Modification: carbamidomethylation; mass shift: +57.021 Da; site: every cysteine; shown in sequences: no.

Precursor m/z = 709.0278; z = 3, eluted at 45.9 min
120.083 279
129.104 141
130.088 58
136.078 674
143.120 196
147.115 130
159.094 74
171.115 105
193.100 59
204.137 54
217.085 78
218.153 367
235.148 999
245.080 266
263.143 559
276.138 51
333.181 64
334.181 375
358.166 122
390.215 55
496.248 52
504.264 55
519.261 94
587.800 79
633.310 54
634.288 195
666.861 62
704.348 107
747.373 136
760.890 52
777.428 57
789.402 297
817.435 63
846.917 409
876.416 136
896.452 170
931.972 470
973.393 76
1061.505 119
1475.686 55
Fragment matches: 147.115: y1 +K, 218.153: y2 +A, 333.181: y3 +D, 496.248: y4 +Y, 777.428: y7 +PAL, 666.861: y12^2+, 760.890: y14^2+ +GM, 789.402: y15^2+ +G, 846.917: y16^2+ +D, 896.452: y17^2+ +V, 931.972: y18^2+ +A, 263.143: b2 +YV, 334.181: b3 +A, 129.104: y1-H2O, 130.088: y1-NH3, 235.148: a2, 143.120: int. VA-CO, 171.115: int. VA, 136.078: immonium Y
Ranking:
1) YVAVDGGMGDNIRPALYDAK: 0.99
Calculated monoisotopic mass: 2124.0310 Da | Cleavages seen: 11 of 19 | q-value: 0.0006 | Source protein: Diaminopimelate decarboxylase (lysA, A0A1D2KJ48) | Species: Brochothrix thermosphacta | Neutral mass: 2124.062 Da | Stretches of unproven order: Y1-V2, G7-M8, G9-R13, P14-L16
Probable second peptide in the scan: QYHNWDEFQELDETNR, charge 3, m/z 708.65; its peaks: 390.215: y3, 519.261: y4, 634.288: y5, 747.373: y6, 876.416: y7, 973.393: b7

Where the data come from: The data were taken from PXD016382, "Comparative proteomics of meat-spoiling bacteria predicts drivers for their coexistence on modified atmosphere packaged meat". Proteins were cut into peptides with trypsin. Instrument and fragmentation method: Q Exactive HF-X, HCD.